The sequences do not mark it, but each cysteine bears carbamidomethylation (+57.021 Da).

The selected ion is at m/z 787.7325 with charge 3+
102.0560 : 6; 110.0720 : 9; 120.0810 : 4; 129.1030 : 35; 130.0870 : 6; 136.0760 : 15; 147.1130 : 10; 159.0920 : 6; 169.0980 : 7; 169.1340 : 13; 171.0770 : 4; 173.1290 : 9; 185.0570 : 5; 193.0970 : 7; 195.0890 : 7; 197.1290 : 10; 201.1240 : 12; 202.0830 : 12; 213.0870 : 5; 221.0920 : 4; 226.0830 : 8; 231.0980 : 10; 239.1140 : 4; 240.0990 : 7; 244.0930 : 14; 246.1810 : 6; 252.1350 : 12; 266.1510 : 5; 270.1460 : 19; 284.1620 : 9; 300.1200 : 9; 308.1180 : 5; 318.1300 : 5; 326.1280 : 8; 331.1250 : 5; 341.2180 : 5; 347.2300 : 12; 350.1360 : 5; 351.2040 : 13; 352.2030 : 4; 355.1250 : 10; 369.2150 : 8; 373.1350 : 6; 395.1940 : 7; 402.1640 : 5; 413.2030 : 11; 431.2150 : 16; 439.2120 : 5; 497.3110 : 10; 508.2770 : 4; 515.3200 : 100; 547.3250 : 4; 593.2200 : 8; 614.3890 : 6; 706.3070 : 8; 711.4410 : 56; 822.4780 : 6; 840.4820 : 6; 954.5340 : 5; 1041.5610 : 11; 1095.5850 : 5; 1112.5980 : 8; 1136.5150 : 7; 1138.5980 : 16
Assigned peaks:
147.1130	y1+
246.1810	y2+
347.2300	y3+
515.3200	y5+
614.3890	y6+
711.4410	y7+
840.4820	y8+
954.5340	y9+
1041.5610	y10+
1112.5980	y11+
201.1240	b2+
431.2150	b4+
1136.5150	b10+
129.1030	y1-H2O+
130.0870	y1-NH3+
497.3110	y5-H2O+
822.4780	y8-H2O+
284.1620	b3-H2O+
413.2030	b4-H2O+
173.1290	a2+
169.0980	int(PA)
169.1340	int(PV-CO)
193.0970	int(GY-CO)
197.1290	int(PV)
202.0830	int(SN)
213.0870	int(TE-H2O)
221.0920	int(GY)
231.0980	int(TE)
244.0930	int(QD)
252.1350	int(PAT-H2O)
270.1460	int(PAT)
300.1200	int(STE-H2O)
318.1300	int(STE)
331.1250	int(SNE)
350.1360	int(GYE)
355.1250	int(EQD-H2O)
369.2150	int(VPAT)
373.1350	int(EQD)
402.1640	int(ASNE)
102.0560	imm(E)
136.0760	imm(Y)
Ranked matches:
  LSTEIGYEQDIASNEPVPATVK 99%
Calculated mass: 2360.1747 Da | Share of listed intensity explained: 78% | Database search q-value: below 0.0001 | Order not shown by the fragments: L1-S2, T3-E4, I5-D10, P18-A19

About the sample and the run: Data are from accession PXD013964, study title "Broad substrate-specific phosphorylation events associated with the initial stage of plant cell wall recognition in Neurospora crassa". The sample was taken from Neurospora crassa. Sample details: strain: FGSC 2489; genotype: wild type; medium: Vogel's salts, pre-grown on 2% sucrose; treatment: cellobiose; dose: 0.5%; time: 2 minute. For digestion, trypsin was used. MS used: Q Exactive.